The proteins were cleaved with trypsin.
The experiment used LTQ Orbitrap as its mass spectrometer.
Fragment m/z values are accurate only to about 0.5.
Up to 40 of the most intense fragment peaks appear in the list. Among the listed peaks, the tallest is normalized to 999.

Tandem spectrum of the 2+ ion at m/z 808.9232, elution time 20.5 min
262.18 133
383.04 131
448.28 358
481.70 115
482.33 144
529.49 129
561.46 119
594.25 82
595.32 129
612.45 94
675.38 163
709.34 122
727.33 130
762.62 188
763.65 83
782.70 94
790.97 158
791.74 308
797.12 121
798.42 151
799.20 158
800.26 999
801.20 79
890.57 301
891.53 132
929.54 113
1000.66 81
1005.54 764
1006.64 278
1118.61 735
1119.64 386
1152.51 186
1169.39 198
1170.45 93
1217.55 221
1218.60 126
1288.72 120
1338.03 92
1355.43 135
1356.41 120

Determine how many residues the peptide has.
A total of 14 residues.

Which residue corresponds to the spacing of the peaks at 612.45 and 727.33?
The distance between the peaks is 114.88, which fits the residue mass of aspartate (D), 115.03.

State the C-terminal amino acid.
R (arginine).

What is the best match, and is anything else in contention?
- QSLAVIDQSNLWSR	very strong, 99%

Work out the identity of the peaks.
y2 at 262.18 | y3 at 448.28 | y4 at 561.46 | y5 at 675.38 | y6 at 762.62 | y7 at 890.57 | y8 at 1005.54 | y9 at 1118.61 | y10 at 1217.55 | y11 at 1288.72 | b6 at 612.45 | b7 at 727.33 | b4-NH3 at 383.04 | b5-NH3 at 482.33 | b6-H2O at 594.25 | b6-NH3 at 595.32 | b7-H2O at 709.34 | b11-NH3 at 1152.51 | parent-H2O(2+) at 800.26 | y6 iso1 at 763.65 | y7 iso1 at 891.53 | y8 iso1 at 1006.64 | y9 iso1 at 1119.64 | y10 iso1 at 1218.60

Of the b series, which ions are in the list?
b6 and b7.

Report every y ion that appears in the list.
y2, y3, y4, y5, y6, y7, y8, y9, y10 and y11.

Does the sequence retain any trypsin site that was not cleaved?
Zero missed sites.

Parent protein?
Woronin body major protein (LEL_07355, A0A168FM40, Akanthomyces lecanii), residues 515 to 528.